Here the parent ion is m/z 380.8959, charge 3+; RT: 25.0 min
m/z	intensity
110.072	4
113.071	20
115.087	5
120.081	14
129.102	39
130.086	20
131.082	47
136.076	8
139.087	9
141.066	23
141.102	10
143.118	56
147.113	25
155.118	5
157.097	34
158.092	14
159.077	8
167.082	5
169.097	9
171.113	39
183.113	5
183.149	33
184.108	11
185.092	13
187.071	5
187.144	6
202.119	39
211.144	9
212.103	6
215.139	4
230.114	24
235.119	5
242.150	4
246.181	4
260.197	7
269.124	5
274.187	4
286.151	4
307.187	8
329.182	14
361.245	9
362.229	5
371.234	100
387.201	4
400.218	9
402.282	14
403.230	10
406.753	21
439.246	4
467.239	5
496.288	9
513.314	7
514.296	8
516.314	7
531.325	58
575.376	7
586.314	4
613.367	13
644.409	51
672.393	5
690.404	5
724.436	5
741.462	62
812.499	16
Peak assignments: y1 +K (147.113); y2 +V (246.181); y3 +R (402.282); y4 +E (531.325); y5 +I (644.409); y6 +P (741.462); y6++ (371.234); y7 +A (812.499); y7++ (406.753); b1 +[Carbamidomethyl]-T (159.077); b2 +A (230.114); b3 +V (329.182); b4 +A (400.218); y1-H2O (129.102); y1-NH3 (130.086); y4-H2O (513.314); y4-NH3 (514.296); y6-NH3 (724.436); y6-H2O++ (362.229); b2-H2O (212.103); b8-H2O++ (439.246); a1 (131.082); a2 (202.119); internal AP-CO (141.102); internal AV-CO (143.118); internal AP (169.097); internal AV (171.113); internal PI-CO (183.149); internal PI (211.144); internal AVA (242.150); internal ER (286.151); internal PIER (496.288)
Rank 1: [Carbamidomethyl]-TAVAPIERVK (probable, 90%)
Calculated monoisotopic mass: 1139.6663 Da
Mass error: -0.3 ppm
Share of listed intensity explained: 73%
Measured neutral mass: 1139.666 Da
Order taken from the database: none

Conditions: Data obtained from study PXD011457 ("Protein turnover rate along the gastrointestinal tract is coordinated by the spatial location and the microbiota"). organism=Mus musculus. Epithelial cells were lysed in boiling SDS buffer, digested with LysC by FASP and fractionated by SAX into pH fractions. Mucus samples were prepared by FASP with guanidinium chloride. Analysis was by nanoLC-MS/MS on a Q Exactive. Sample conditions: fraction: SAX fraction pH 11. The method of fragmentation was HCD.